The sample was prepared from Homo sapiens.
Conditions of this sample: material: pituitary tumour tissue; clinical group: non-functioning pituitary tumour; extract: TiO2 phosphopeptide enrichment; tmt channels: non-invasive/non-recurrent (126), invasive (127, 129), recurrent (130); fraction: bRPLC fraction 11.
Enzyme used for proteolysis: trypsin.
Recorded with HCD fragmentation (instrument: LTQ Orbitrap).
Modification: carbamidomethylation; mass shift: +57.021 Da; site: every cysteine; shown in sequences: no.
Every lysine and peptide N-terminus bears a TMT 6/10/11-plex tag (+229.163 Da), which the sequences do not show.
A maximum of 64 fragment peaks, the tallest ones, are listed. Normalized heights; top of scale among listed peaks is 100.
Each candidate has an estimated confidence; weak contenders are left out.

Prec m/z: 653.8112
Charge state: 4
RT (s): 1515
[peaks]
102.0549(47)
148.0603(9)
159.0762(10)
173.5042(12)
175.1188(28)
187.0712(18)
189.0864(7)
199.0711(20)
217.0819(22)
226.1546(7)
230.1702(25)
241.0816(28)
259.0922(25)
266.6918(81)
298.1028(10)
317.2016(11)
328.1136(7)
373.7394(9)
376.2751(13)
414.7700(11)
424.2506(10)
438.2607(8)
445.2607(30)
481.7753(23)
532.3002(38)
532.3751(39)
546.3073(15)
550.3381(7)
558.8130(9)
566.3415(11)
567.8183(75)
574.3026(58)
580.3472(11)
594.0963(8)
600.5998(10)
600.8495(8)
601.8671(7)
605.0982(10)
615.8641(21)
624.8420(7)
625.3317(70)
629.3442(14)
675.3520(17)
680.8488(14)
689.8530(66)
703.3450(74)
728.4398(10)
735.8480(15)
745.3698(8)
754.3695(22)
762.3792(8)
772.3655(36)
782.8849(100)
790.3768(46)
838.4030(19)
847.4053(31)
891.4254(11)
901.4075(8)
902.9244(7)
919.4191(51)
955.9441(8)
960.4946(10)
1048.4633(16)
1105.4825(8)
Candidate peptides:
1. SQEESEEGEEDATSEVDKR (99%)
PTMs: only the fixed ones; Bonds covered: 17 of 18; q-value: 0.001; Taxon: Homo sapiens; Precursor neutral mass: 2611.216 Da
Identified fragments:
| m/z | ion |
|---|---|
| 782.8849 | y12++ |
| 266.6918 | y2++ |
| 567.8183 | y8++ |
| 703.3450 | b4 |
| 625.3317 | y9++ |
| 689.8530 | y10++ |
| 574.3026 | b3 |
| 919.4191 | b6 |
| 102.0549 | imm(E) |
| 790.3768 | b5 |
| 532.3751 | y2 |
| 532.3002 | y7++ |
| 772.3655 | b5-H2O |
| 847.4053 | y13++ |
| 445.2607 | b2 |
| 241.0816 | internal EE-H2O |
| 175.1188 | y1 |
| 230.1702 | whole tag |
| 259.0922 | internal EE |
| 481.7753 | y6++ |
| 754.3695 | y11++ |
| 217.0819 | internal ES |
| 199.0711 | internal ES-H2O |
| 838.4030 | y13-H2O++ |
| 187.0712 | internal EG |
| 675.3520 | a4 |
| 1048.4633 | b7 |
| 546.3073 | a3 |
| 680.8488 | y10-H2O++ |
| 891.4254 | a6 |
| 317.2016 | b1 |
| 159.0762 | internal EG-CO |
| 373.7394 | y4++ |
| 558.8130 | y8-H2O++ |
| 438.2607 | y5++ |
| 1105.4825 | b8 |
| 762.3792 | a5 |
| 745.3698 | y11-H2O++ |
| 901.4075 | b6-H2O |
| 902.9244 | y14-H2O++ |
| 189.0864 | internal TS |